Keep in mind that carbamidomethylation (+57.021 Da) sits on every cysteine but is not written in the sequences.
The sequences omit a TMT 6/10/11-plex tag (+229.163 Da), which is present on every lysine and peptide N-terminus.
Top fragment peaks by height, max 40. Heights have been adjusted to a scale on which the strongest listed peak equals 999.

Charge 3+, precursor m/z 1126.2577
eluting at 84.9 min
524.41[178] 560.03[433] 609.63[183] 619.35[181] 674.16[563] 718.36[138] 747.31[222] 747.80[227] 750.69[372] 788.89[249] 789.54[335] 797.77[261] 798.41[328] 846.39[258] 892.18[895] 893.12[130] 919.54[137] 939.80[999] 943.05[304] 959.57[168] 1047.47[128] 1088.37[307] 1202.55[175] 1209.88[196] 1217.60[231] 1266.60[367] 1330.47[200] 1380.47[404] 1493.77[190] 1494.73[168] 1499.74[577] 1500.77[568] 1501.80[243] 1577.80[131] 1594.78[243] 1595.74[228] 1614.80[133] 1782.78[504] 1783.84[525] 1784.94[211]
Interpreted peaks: 524.41 b8++; 560.03 b9++; 609.63 b10++; 619.35 y3; 674.16 b11++; 718.36 y4; 747.80 b12++; 788.89 b13-H2O++; 798.41 b13++; 846.39 y5; 892.18 y14++; 919.54 b7; 939.80 b16++; 959.57 y6; 1047.47 b8; 1088.37 b19++ or y7; 1202.55 y8; 1209.88 b21++; 1217.60 b10; 1266.60 b22++; 1330.47 b23++; 1493.77 b12; 1494.73 b12 isotope; 1499.74 y11; 1500.77 y11 isotope; 1594.78 b13; 1595.74 b13 isotope; 1614.80 y12; 1782.78 y14; 1783.84 y14 isotope
Candidate peptides: {"HGGPEVLQAVEFTPADPAENEIQVENK": "confident, 99%"}
Calculated monoisotopic mass: 3375.7352 Da
Precursor mass error: +4.7 ppm
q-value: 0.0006
Protein: Quinone oxidoreductase 1 (qorA, P28304)
Position in protein: 10-36
Taxon: Escherichia coli
Measured neutral mass: 3375.751 Da
Stretches of unproven order: H1-L7, P14-A15, P17-E19, N20-E21, E25-K27

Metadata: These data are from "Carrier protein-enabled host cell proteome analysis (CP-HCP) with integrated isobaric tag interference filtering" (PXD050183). The biological source of the sample is Escherichia coli. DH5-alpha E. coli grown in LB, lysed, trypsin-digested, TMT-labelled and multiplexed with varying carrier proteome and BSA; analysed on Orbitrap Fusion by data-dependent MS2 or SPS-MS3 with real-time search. The sample: strain: DH5-alpha; material: cell lysate digest; medium: LB broth. Protease: trypsin. Run on Orbitrap Fusion, fragmented with CID. Fragment masses are of low resolution, good to about 0.5 m/z.